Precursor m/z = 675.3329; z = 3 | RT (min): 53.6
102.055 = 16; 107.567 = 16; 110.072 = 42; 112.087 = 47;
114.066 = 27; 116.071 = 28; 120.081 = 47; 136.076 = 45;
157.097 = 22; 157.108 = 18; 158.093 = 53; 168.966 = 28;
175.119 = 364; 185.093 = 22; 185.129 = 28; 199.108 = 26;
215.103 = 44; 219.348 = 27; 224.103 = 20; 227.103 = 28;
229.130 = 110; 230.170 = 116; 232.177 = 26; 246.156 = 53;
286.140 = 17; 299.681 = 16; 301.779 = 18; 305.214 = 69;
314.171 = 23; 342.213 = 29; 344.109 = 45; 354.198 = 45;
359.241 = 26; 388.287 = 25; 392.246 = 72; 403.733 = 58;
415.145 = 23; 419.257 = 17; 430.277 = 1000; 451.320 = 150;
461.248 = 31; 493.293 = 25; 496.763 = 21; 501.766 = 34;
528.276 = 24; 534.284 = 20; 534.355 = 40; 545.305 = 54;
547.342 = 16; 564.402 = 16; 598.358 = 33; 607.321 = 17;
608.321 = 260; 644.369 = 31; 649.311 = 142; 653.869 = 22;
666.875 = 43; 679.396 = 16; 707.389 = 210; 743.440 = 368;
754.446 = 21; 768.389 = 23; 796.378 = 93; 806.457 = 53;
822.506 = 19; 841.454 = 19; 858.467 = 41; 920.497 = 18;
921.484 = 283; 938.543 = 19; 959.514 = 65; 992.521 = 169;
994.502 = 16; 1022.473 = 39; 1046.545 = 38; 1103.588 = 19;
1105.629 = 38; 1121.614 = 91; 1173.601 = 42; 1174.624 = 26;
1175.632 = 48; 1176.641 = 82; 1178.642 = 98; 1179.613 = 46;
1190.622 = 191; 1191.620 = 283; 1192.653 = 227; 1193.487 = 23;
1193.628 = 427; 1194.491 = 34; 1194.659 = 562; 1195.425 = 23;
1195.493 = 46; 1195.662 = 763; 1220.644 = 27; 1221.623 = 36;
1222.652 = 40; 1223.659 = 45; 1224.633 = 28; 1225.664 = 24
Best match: [TMTpro]-NDDFPEPSGYM[Oxidation]K[TMTpro]
Confidence: fairly confident
Modifications: a TMTpro tag on the N-terminus, oxidation on M11 and a TMTpro tag on K12
Calculated mass: 2022.9854 Da
Mass error: -4.2 ppm
Intensity explained: 9%
Cleavages seen: 7 of 11
Neutral mass: 2022.977 Da
Ion assignments: immonium E (102.055) | immonium F (120.081) | immonium Y (136.076) | y2++ (299.681) | tag ion (305.214) | b1 (419.257) | y1 (451.320) | y6++ (501.766) | b2 (534.284) | y2-CH4SO (534.355) | y2 (598.358) | b3 (649.311) | y4-CH4SO (754.446) | a4 (768.389) | b4 (796.378) | b6 (1022.473)
Likely co-fragmented peptide: [TMTpro]-STDVVDAIAR (2+, m/z 675.88): y1 (175.119) | y2 (246.156) | y3 (359.241) | y4 (430.277) | b2 (493.293) | y5 (545.305) | b3 (608.321) | y6 (644.369) | b4 (707.389) | y7 (743.440) | b5 (806.457) | y8 (858.467) | b6 (921.484) | y9 (959.514) | b7 (992.521) | b9 (1176.641)

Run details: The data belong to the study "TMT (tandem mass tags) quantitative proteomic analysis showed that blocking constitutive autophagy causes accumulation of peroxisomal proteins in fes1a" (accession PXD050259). Sample species: Arabidopsis thaliana. Experimental condition: material: seedlings; medium: MS solid medium. Protease for the digest: trypsin. MS2 spectra: HCD, acquired on Q Exactive HF.